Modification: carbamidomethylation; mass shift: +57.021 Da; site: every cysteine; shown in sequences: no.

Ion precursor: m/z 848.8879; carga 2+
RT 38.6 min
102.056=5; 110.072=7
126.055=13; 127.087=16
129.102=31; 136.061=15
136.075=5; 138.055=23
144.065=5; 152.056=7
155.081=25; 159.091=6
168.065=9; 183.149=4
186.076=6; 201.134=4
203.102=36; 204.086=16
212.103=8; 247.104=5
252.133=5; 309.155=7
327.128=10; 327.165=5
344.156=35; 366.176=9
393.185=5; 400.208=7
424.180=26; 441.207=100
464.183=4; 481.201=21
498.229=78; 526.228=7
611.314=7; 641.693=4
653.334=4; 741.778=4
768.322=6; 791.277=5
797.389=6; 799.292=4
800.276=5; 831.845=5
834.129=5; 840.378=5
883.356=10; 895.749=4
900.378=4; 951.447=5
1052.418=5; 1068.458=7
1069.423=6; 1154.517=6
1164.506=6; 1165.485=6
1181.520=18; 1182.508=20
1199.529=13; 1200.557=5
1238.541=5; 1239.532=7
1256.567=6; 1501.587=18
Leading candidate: QNGKDQNDWIGPPNN
Estimated probability: 0.99
Mods: none
Precursor error: +0.7 ppm
Matched intensity: 63%
Bonds covered: 8 of 14
Precursor neutral mass: 1695.761 Da
Order not fixed by the main ion series: Q1-D5, Q6-N7
Peak identities:
127.09	internal-GP-28
155.08	internal-GP
159.09	immonium W
212.10	internal-PN
247.10	y2
252.13	internal-GPP
309.16	internal-PPN
327.13	y3-17
344.16	y3
366.18	internal-GPPN
393.19	b7^2
424.18	y4-17
441.21	y4
481.20	y5-17
498.23	y5
526.23	b5-17
611.31	y6
768.32	b7-17
797.39	y7
840.38	prec-17^2
883.36	b8-17
900.38	b8
1068.46	b9-18
1069.42	b9-17
1154.52	y10
1181.52	b10-18
1182.51	b10-17
1199.53	b10
1238.54	b11-18
1239.53	b11-17
1256.57	b11

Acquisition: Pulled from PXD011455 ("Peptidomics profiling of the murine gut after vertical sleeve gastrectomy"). In terms of species, the sample is from Mus musculus. Experimental condition: extract: 80% acetonitrile supernatant, HLB solid phase extraction, reduced and alkylated peptides. No enzymatic digestion preceded the measurement of these peptides. Acquired on Q Exactive.